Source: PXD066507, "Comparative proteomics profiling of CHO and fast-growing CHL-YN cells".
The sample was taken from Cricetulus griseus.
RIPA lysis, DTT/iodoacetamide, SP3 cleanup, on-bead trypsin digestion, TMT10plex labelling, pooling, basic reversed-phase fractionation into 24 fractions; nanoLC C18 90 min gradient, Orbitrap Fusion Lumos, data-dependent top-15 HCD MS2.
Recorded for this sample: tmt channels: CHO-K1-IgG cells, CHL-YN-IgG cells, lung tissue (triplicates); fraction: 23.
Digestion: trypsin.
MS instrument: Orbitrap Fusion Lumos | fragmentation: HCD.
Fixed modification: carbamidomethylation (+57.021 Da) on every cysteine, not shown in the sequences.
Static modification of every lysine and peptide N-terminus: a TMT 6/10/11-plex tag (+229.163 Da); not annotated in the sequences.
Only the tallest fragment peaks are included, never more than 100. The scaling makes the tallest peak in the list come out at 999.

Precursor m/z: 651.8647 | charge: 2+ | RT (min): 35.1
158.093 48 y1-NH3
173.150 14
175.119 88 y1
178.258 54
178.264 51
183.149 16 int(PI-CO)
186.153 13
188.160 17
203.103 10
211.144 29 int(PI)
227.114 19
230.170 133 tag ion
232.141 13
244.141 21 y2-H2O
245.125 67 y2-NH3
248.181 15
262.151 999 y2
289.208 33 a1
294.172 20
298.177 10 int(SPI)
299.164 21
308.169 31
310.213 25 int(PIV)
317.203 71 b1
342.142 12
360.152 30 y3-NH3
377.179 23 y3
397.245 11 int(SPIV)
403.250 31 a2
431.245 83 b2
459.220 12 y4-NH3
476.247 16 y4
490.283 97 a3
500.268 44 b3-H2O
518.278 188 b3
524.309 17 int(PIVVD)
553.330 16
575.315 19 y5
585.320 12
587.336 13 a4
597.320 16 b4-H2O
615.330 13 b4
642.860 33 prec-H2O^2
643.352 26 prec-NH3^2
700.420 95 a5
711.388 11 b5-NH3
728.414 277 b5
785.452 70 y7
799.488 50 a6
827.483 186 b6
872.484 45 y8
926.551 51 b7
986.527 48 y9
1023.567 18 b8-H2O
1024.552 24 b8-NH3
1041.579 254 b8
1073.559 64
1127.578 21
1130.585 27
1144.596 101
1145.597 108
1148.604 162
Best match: SNSPIVVDSR [99%]
Mods: only the fixed ones; Error: +0.5 ppm; Intensity explained: 81%; Bonds covered: 9 of 9; Observed mass: 1301.715 Da; Order not fixed by the main ion series: none